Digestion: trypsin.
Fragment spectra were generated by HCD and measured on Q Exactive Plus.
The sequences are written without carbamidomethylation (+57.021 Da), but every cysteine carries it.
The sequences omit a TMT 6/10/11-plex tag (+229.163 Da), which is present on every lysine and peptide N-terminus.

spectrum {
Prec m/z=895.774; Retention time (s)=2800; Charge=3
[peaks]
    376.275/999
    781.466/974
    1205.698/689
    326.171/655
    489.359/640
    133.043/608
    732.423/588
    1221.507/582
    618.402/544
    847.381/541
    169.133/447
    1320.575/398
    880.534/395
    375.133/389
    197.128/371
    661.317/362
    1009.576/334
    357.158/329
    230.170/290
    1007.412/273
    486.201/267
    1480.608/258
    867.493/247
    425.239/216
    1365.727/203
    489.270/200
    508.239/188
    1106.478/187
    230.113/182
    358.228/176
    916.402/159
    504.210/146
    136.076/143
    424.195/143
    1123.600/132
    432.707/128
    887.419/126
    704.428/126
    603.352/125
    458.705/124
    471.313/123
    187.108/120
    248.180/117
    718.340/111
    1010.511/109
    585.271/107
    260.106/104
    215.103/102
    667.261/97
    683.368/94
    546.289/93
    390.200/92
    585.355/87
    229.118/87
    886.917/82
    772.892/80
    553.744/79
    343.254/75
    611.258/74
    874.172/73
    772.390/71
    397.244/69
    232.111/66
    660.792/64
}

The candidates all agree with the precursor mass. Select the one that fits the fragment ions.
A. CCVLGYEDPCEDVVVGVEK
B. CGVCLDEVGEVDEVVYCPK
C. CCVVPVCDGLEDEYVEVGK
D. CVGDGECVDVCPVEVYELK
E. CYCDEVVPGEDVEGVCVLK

D
Matched b and y ions stand at 2 for A, 4 for B, 2 for C, 21 for D and 3 for E.

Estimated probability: 99%
Fragment assignments: 376.28 (y1); 489.36 (y2); 618.40 (y3); 781.47 (y4); 880.53 (y5); 1009.58 (y6); 1205.70 (y8); 603.35 (y8^2); 1365.73 (y9); 683.37 (y9^2); 390.20 (b1); 489.27 (b2); 546.29 (b3); 661.32 (b4); 718.34 (b5); 847.38 (b6); 1007.41 (b7); 1106.48 (b8); 1221.51 (b9); 1320.58 (b10); 1480.61 (b11); 169.13 (internal PV-CO); 187.11 (internal VD-CO); 197.13 (internal PV); 215.10 (internal VD); 229.12 (internal VE); 232.11 (internal CV-CO); 260.11 (internal CV); 326.17 (internal PVE); 357.16 (internal VCP); 375.13 (internal CVD); 425.24 (internal PVEV); 486.20 (internal CPVE); 133.04 (immonium C(cam)); 136.08 (immonium Y); 230.17 (whole tag)